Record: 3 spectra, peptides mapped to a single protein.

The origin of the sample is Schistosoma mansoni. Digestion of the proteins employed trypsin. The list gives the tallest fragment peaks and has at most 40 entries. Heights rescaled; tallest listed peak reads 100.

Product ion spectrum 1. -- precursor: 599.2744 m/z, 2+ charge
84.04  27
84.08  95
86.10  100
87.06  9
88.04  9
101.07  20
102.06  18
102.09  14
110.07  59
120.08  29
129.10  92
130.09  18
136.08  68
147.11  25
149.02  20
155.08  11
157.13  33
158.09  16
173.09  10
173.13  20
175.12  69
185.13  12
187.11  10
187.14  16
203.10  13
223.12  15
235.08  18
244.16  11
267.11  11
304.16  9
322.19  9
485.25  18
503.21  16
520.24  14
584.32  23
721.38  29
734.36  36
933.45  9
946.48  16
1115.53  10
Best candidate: EAM[Oxidation]EHVYFR
Confidence: 0.90
Identified fragments:
84.04 immonium E-H2O
102.06 a1
110.07 immonium H
120.08 immonium F
136.08 immonium Y
158.09 y1-NH3
173.09 a2
175.12 y1
322.19 y2
485.25 y3
503.21 b8-H2O^2+
584.32 y4
721.38 y5
933.45 y7-CH4SO

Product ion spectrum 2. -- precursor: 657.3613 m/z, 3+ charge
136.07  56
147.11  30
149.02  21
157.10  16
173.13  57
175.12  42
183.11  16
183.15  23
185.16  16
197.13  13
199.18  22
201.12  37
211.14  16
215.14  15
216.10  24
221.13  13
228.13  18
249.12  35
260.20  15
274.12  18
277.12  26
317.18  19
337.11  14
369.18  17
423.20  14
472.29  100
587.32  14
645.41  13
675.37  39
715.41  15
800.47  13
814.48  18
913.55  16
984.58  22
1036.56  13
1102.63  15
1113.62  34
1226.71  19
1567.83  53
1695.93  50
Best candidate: GVTNVIC[Carbamidomethyl]LEAVVKDPISR
Confidence: 0.99
Identified fragments:
157.10 b2
175.12 y1
228.13 y4-NH3^2+
472.29 y4
587.32 y5
715.41 y6
814.48 y7
913.55 y8
984.58 y9
1113.62 y10
1226.71 y11
1695.93 y15-NH3

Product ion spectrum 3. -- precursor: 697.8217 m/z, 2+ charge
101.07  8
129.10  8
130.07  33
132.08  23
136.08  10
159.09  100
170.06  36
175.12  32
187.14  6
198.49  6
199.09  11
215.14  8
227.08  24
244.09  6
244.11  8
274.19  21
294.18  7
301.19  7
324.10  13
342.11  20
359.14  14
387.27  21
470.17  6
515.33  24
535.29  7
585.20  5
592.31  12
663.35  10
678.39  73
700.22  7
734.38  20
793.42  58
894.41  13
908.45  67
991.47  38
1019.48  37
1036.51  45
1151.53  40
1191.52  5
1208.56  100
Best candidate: WGDQDDYQIVR
Confidence: 0.99
Identified fragments:
101.07 immonium Q
136.08 immonium Y
159.09 immonium W
175.12 y1
244.09 int(DQ)
244.11 b2
274.19 y2
359.14 b3
387.27 y3
470.17 b4-NH3
515.33 y4
585.20 b5-NH3
678.39 y5
700.22 b6-NH3
793.42 y6
908.45 y7
1019.48 y8-NH3
1036.51 y8
1151.53 y9
1191.52 y10-NH3
1208.56 y10
Apparently also in the isolation window: LTGTPPVTAC[Carbamidomethyl]TPC[Carbamidomethyl]AAGSFGPK, 3+, precursor 697.34. Ions: b2 215.14, y3 301.19, y5 535.29, y6 592.31, y7 663.35, y8 734.38, y9 894.41, y10 991.47

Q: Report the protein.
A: non-specific serine/threonine protein kinase (G4VR11).

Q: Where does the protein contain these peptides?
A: WGDQDDYQIVR (31-41), GVTNVICLEAVVKDPISR (88-105), EAMEHVYFR (315-323).

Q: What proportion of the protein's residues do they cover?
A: 38 of the 357 residues, or 11%.